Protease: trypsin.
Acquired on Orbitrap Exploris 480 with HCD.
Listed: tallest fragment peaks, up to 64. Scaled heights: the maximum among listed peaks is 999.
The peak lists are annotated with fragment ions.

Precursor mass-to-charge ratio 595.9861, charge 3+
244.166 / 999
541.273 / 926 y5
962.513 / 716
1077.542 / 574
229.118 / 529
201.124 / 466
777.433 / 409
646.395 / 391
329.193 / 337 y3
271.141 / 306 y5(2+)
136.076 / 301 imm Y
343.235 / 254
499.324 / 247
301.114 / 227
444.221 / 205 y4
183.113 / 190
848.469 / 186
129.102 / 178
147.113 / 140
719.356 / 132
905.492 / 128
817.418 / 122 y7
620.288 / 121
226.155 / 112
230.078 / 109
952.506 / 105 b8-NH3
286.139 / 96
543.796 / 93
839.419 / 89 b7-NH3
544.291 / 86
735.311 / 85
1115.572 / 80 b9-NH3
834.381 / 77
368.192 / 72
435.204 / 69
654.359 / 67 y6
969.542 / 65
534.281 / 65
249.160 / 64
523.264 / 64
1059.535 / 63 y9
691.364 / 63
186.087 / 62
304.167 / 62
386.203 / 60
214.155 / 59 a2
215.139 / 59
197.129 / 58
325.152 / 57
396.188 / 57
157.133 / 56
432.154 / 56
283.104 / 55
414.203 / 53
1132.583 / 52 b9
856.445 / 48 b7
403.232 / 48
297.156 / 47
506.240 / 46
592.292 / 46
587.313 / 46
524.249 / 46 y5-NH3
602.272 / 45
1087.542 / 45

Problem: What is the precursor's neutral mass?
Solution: Neutral mass: 1784.936 Da; formula: (m/z − 1.00728) × 3.

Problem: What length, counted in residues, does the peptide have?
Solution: It contains 15 residues.

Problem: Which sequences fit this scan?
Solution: QLDEKLEIYIPN(+0.98)GPR
Confidence: 99%
Runners-up: -

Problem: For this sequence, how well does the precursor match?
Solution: We calculate m/z 595.9842, so the error is +3.1 ppm.

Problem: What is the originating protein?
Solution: Energy-dependent translational throttle protein EttA (ettA, F0RAF7, Cellulophaga lytica), residues 313 to 327.

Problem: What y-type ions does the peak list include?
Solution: y3, y4, y5, y6, y7 and y9.